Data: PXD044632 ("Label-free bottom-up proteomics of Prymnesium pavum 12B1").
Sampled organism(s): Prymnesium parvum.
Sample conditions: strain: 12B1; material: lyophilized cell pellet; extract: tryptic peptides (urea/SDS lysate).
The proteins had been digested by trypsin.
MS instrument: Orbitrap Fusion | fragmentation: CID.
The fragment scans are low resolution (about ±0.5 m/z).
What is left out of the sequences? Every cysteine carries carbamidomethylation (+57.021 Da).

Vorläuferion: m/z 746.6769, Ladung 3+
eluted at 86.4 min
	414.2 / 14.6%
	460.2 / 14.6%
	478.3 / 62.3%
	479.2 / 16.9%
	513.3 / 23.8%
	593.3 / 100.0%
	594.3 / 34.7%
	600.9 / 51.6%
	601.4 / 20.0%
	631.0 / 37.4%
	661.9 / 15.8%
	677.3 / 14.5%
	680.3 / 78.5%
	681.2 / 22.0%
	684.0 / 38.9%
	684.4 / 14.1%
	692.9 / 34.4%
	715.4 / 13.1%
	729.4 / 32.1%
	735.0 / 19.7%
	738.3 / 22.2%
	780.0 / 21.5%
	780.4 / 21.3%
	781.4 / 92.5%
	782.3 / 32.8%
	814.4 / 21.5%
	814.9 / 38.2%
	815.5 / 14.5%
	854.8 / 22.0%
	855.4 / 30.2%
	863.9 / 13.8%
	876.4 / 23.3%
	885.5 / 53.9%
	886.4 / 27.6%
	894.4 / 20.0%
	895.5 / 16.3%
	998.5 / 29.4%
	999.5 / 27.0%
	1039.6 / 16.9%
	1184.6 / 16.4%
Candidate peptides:
1. VADQVSDAVLDACLTSDPM[Oxidation]SK 0.99
Modifications: oxidation on M19
Monoisotopic mass: 2237.0192 Da
Intensity explained: 63%
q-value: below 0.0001
Protein: methionine adenosyltransferase (AB1Y20_005107, A0AB34J5M7)
Residues: 30-50
Protein's organism: Prymnesium parvum
Order taken from the database: V1-Q4, S6-D7, A8-V9, D11-A12, P18-K21
Peak annotations:
	414.2 / 14.6% b4
	460.2 / 14.6% y4-H2O
	478.3 / 62.3% y4
	479.2 / 16.9% y4 isotope
	513.3 / 23.8% b5
	593.3 / 100.0% y5
	594.3 / 34.7% y5 isotope
	600.9 / 51.6% unknown
	601.4 / 20.0% unknown
	631.0 / 37.4% unknown
	661.9 / 15.8% unknown
	677.3 / 14.5% y12^2+
	680.3 / 78.5% y6
	681.2 / 22.0% y6 isotope
	684.0 / 38.9% unknown
	684.4 / 14.1% unknown
	692.9 / 34.4% unknown
	715.4 / 13.1% b7
	729.4 / 32.1% b14^2+
	735.0 / 19.7% unknown
	738.3 / 22.2% unknown
	780.0 / 21.5% b15^2+
	780.4 / 21.3% unknown
	781.4 / 92.5% y7
	782.3 / 32.8% y7 isotope
	814.4 / 21.5% b16-H2O^2+
	814.9 / 38.2% unknown
	815.5 / 14.5% unknown
	854.8 / 22.0% unknown
	855.4 / 30.2% unknown
	863.9 / 13.8% unknown
	876.4 / 23.3% y8-H2O
	885.5 / 53.9% b9
	886.4 / 27.6% b9 isotope
	894.4 / 20.0% y8
	895.5 / 16.3% unknown
	998.5 / 29.4% b10
	999.5 / 27.0% unknown
	1039.6 / 16.9% unknown
	1184.6 / 16.4% b12